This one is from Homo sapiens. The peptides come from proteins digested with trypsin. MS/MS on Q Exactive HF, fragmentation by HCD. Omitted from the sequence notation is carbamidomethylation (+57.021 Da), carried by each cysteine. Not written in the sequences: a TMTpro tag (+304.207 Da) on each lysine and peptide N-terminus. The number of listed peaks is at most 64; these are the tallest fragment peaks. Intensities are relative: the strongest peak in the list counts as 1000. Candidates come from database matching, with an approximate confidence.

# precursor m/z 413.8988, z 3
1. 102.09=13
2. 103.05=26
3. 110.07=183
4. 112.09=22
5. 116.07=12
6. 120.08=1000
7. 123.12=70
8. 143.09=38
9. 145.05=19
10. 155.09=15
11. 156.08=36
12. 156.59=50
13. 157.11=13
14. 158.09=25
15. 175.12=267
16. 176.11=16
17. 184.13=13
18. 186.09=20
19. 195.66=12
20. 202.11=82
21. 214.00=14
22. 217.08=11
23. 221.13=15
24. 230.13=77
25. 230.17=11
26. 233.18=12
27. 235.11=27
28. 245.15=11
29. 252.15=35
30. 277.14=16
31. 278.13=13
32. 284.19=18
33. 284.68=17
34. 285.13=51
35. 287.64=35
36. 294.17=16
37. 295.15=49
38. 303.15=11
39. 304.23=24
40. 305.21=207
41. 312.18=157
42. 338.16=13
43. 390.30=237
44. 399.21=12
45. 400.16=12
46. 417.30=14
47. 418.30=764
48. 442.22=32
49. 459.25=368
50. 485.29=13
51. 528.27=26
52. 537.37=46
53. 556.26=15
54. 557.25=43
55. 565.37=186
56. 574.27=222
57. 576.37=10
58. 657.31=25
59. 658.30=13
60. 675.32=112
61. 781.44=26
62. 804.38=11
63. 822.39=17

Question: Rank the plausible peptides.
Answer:
#1 LFTN[+0.9840]FHR, high
#2 IFTN[+0.9840]FHR, very low

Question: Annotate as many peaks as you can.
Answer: 120.08 imm(F), 418.30 b1, 459.25 y3, 175.12 y1, 390.30 a1, 574.27 y4, 305.21 tag ion, 565.37 b2, 110.07 imm(H), 312.18 y2, 675.32 y5, 230.13 y3 2+, 285.13 FH internal, 156.59 y2 2+, 295.15 y2-NH3, 537.37 a2, 557.25 y4-NH3, 287.64 y4 2+, 442.22 y3-NH3, 781.44 b4, 158.09 y1-NH3, 657.31 y5-H2O, 112.09 imm(R-NH3), 822.39 y6, 294.17 y2-H2O, 556.26 y4-H2O, 338.16 y5 2+, 157.11 y1-H2O, 400.16 N[+0.9840]FH internal, 217.08 TN[+0.9840] internal, 804.38 y6-H2O

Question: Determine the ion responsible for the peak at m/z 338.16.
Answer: Ion: y5 2+. m/z: 338.16. Corresponds to the last 5 residues (TNFHR), charge 2+.

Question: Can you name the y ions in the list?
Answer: y1, y2, y3, y4, y5 and y6.